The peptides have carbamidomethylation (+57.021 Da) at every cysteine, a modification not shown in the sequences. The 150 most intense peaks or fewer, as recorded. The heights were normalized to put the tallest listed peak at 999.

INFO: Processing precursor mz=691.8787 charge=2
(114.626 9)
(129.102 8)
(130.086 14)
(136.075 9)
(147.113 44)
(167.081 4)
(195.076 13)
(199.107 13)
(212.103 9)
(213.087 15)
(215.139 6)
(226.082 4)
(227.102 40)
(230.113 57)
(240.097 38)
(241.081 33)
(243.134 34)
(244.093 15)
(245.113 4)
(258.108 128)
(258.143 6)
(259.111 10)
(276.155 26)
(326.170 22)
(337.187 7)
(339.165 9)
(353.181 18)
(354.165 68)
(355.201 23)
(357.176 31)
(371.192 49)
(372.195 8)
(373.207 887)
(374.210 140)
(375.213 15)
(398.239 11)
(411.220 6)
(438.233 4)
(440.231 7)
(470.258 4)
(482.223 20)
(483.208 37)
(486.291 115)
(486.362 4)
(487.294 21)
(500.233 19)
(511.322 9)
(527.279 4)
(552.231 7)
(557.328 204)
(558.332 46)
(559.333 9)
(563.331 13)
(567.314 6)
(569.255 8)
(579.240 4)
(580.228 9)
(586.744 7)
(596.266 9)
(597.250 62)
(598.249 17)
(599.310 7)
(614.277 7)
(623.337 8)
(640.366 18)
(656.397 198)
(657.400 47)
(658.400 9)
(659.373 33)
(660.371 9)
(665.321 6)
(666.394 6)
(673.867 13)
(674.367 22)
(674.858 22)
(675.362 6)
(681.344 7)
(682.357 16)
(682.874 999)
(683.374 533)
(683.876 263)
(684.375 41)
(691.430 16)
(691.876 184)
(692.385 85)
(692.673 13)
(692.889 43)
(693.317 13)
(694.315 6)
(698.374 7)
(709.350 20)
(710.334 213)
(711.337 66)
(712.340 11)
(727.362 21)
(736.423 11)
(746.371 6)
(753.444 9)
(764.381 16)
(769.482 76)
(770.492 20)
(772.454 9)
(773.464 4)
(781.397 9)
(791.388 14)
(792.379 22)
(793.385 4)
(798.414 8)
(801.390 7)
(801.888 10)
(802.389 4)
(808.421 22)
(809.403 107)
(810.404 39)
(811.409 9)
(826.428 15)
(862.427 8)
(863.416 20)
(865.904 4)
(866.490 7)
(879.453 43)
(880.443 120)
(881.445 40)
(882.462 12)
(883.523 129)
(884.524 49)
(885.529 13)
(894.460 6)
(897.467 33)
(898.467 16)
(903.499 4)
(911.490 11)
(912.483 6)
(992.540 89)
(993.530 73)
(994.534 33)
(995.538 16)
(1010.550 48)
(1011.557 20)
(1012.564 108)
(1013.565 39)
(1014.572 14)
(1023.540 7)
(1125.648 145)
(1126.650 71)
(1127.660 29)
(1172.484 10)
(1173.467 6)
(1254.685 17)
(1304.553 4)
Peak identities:
mz,ion
147.113,y1 +K
276.155,y2 +E
373.207,y3 +P
486.291,y4 +I
557.328,y5 +A
656.397,y6 +V
769.482,y7 +L
883.523,y8 +N
1012.564,y9 +Q[+0.9840]
1125.648,y10 +L
563.331,y10^2+
1254.685,y11 +E
258.108,b2 +QE
371.192,b3 +L
500.233,b4 +Q[+0.9840]
614.277,b5 +N
727.362,b6 +L
826.428,b7 +V
897.467,b8 +A
1010.550,b9 +I
129.102,y1-H2O
130.086,y1-NH3
258.143,y2-H2O
355.201,y3-H2O
866.490,y8-NH3
240.097,b2-H2O
241.081,b2-NH3
353.181,b3-H2O
354.165,b3-NH3
482.223,b4-H2O
483.208,b4-NH3
596.266,b5-H2O
597.250,b5-NH3
709.350,b6-H2O
710.334,b6-NH3
808.421,b7-H2O
809.403,b7-NH3
879.453,b8-H2O
880.443,b8-NH3
992.540,b9-H2O
993.530,b9-NH3
230.113,a2
682.874,p-H2O^2+
691.876,p^2+
199.107,int PE-CO
215.139,int EL-CO
227.102,int PE
243.134,int EL
244.093,int Q[+0.9840]N
357.176,int LQ[+0.9840]N
398.239,int NLVA
411.220,int AIPE
470.258,int LQ[+0.9840]NL
259.111,b2 13C
372.195,b3 13C
374.210,y3 13C
375.213,y3 13C2
487.294,y4 13C
558.332,y5 13C
559.333,y5 13C2
598.249,b5-NH3 13C
657.400,y6 13C
658.400,y6 13C2
683.374,p-H2O^2+ 13C
683.876,p-H2O^2+ 13C2
684.375,p-H2O^2+ 13C3
711.337,b6-NH3 13C
712.340,b6-NH3 13C2
770.492,y7 13C
810.404,b7-NH3 13C
811.409,b7-NH3 13C2
881.445,b8-NH3 13C
884.524,y8 13C
885.529,y8 13C2
898.467,b8 13C
994.534,b9-NH3 13C
995.538,b9-NH3 13C2
1011.557,b9 13C
1013.565,y9 13C
1014.572,y9 13C2
1126.650,y10 13C
1127.660,y10 13C2
Hits: {"QELQ[+0.9840]NLVAIPEK": "99%"}
PTMs: deamidation on Q4
Theoretical neutral mass: 1381.7453 Da
Cleavages seen: 11 of 11
Neutral mass: 1381.743 Da

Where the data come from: Biological source: Homo sapiens. Enzymatic digestion was performed using trypsin. Fragmentation by HCD.